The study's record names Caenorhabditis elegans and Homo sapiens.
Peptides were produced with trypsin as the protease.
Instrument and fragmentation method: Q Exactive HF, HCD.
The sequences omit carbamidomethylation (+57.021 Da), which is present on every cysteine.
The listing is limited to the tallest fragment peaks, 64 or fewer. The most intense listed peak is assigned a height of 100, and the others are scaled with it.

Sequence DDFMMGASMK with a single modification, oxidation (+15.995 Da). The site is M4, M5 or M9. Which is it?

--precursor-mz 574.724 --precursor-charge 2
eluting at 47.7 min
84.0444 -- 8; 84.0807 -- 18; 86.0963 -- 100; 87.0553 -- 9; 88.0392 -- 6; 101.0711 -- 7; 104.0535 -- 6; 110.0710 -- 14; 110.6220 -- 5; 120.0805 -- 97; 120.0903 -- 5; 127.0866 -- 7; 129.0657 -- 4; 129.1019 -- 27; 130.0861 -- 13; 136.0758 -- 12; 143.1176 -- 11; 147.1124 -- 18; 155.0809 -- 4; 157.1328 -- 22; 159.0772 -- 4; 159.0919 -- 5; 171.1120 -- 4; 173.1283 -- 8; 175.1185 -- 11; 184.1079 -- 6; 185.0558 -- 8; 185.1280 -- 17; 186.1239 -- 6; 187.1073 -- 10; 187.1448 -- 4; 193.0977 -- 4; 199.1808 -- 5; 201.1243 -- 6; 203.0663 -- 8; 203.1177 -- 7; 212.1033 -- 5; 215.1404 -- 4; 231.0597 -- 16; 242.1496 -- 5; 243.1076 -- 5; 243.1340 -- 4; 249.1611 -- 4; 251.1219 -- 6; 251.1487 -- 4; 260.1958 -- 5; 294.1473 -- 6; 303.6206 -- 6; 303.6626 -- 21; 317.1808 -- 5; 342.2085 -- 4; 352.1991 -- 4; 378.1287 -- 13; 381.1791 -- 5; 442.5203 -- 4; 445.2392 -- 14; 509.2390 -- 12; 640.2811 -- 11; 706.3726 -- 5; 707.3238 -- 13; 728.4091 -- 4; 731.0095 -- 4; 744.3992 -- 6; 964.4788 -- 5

Compatible with y(2)+ at 294.1473, y(3)+ at 381.1791 and y(5)+ at 509.2390: M9. Not compatible: M5. The evidence from y(2)+ at 294.1473, y(5)+ at 509.2390 and y(6)+ at 640.2811 fits M9 and not M4. The site turns out to be M9: DDFMMGASM(ox)K.

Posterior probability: 0.99
Fragment annotation:
immonium F 120.08
y(1)-H2O+ 129.10
y(1)+ 147.11
immonium K-NH3 84.08
b(2)+ 231.06
y(5)-CH4SO+ 445.24
y(1)-NH3+ 130.09
b(3)+ 378.13
y(7)-CH4SO+ 707.32
y(5)+ 509.24
y(6)+ 640.28
a(2)+ 203.07
a(1)+ 88.04
y(2)+ 294.15
immonium M 104.05
y(3)+ 381.18
y(3)-CH4SO+ 317.18